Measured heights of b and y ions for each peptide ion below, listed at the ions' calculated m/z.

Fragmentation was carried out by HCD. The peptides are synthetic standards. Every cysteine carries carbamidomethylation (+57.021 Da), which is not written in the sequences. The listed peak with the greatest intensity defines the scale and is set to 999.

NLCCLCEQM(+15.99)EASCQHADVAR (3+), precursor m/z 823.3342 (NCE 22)
(175.119,50) (y1)
(228.134,271) (b2)
(345.224,64) (y3)
(388.165,215) (b3)
(460.251,41) (y4)
(522.238,103) (y9²⁺)
(548.196,79) (b4)
(557.757,72) (y10²⁺)
(622.278,95) (y11²⁺)
(661.280,93) (b5)
(668.347,33) (y6)
(695.796,97) (y12²⁺)
(759.825,148) (y13²⁺)
(904.361,696) (y15²⁺)
(960.904,323) (y16²⁺)
(1040.919,659) (y17²⁺)
(1120.934,999) (y18²⁺)
(1243.548,29) (y11)

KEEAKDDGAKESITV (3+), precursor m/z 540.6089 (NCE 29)
(118.086,482) (y1)
(219.134,999) (y2)
(258.145,38) (b2)
(293.663,10) (b5²⁺)
(351.177,67) (b6²⁺)
(387.187,48) (b3)
(408.690,163) (b7²⁺)
(437.201,17) (b8²⁺)
(472.720,24) (b9²⁺)
(536.767,68) (b10²⁺)
(548.293,6) (y5)
(581.801,11) (y11²⁺)
(586.320,98) (b5)
(601.288,93) (b11²⁺)
(617.320,37) (y12²⁺)
(644.804,235) (b12²⁺)
(676.388,27) (y6)
(681.841,60) (y13²⁺)
(701.346,766) (b6)
(746.362,133) (y14²⁺)
(751.870,545) (b14²⁺)
(804.446,58) (y8)
(816.373,64) (b7)
(919.473,18) (y9)
(944.432,58) (b9)
(1034.500,14) (y10)
(1072.527,12) (b10)
(1201.570,6) (b11)

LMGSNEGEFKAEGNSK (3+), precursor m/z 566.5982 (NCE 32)
(147.113,115) (y1)
(234.145,55) (y2)
(245.132,89) (b2)
(302.153,14) (b3)
(348.188,14) (y3)
(405.209,85) (y4)
(440.730,13) (y8²⁺)
(533.762,61) (y10²⁺)
(534.252,82) (y5)
(598.283,62) (y11²⁺)
(605.289,143) (y6)
(647.293,19) (b12²⁺)
(655.305,111) (y12²⁺)
(698.821,97) (y13²⁺)
(727.331,999) (y14²⁺)
(733.384,74) (y7)
(792.852,339) (y15²⁺)
(880.452,94) (y8)
(1009.495,35) (y9)
(1066.516,127) (y10)
(1195.559,33) (y11)
(1309.602,13) (y12)

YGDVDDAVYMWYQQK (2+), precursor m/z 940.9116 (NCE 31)
(147.113,67) (y1)
(221.092,134) (b2)
(275.171,146) (y2)
(336.119,999) (b3)
(403.230,192) (y3)
(435.187,78) (b4)
(550.214,129) (b5)
(566.293,508) (y4)
(665.241,55) (b6)
(736.278,64) (b7)
(752.373,422) (y5)
(835.347,47) (b8)
(883.413,364) (y6)
(1046.476,594) (y7)
(1145.545,240) (y8)
(1216.582,92) (y9)
(1331.609,84) (y10)
(1446.636,171) (y11)

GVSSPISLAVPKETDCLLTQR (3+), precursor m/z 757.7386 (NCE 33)
(157.097,429) (b2)
(175.119,122) (y1)
(244.129,122) (b3)
(303.178,33) (y2)
(331.161,35) (b4)
(404.225,105) (y3)
(428.214,28) (b5)
(517.309,112) (y4)
(630.393,78) (y5)
(632.322,75) (y10²⁺)
(680.848,828) (y11²⁺)
(730.382,232) (y12²⁺)
(765.901,182) (y13²⁺)
(790.424,246) (y6)
(822.443,167) (y14²⁺)
(865.959,467) (y15²⁺)
(905.451,87) (y7)
(922.501,126) (y16²⁺)
(971.027,508) (y17²⁺)
(1006.499,137) (y8)
(1014.543,89) (y18²⁺)
(1058.059,287) (y19²⁺)
(1135.541,194) (y9)
(1263.636,57) (y10)
(1360.689,999) (y11)
(1459.757,99) (y12)
(1530.794,88) (y13)

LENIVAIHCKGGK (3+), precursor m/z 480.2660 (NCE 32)
(147.113,999) (y1)
(243.134,392) (b2)
(261.156,151) (y3)
(357.177,126) (b3)
(435.734,240) (y8²⁺)
(485.269,557) (y9²⁺)
(549.281,300) (y5)
(598.832,443) (y11²⁺)
(663.353,204) (y12²⁺)
(686.340,317) (y6)
(799.424,208) (y7)
(870.461,511) (y8)
(969.530,298) (y9)